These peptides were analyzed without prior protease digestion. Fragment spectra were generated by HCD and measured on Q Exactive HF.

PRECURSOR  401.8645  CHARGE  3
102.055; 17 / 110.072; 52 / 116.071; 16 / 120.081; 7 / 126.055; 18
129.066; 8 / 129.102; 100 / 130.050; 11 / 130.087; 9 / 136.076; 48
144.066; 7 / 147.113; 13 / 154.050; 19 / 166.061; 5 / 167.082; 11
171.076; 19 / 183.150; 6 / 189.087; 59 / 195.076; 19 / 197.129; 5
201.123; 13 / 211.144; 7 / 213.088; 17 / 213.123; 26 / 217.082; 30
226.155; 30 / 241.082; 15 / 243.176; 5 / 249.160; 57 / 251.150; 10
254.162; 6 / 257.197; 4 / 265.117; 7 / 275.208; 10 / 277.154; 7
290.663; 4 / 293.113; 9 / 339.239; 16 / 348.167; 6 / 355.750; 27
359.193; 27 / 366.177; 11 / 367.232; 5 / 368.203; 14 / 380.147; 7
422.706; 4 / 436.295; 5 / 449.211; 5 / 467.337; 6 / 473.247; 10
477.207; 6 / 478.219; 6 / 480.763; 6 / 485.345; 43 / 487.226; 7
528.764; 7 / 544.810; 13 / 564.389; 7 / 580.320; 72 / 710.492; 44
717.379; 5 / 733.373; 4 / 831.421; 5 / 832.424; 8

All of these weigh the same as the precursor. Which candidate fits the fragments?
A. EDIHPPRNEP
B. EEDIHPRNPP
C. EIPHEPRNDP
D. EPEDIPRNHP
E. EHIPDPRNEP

B fits best.

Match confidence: firm, 99%
Fragment ions:
a1 102.055
immonium H 110.072
y1 116.071
y2 213.123
b2-18 241.082
y5^2 290.663
y6^2 359.193
int. DIH 366.177
int. PRN 368.203
y8^2 473.247
b8-18^2 487.226
y9-18^2 528.764
y5 580.320
y6 717.379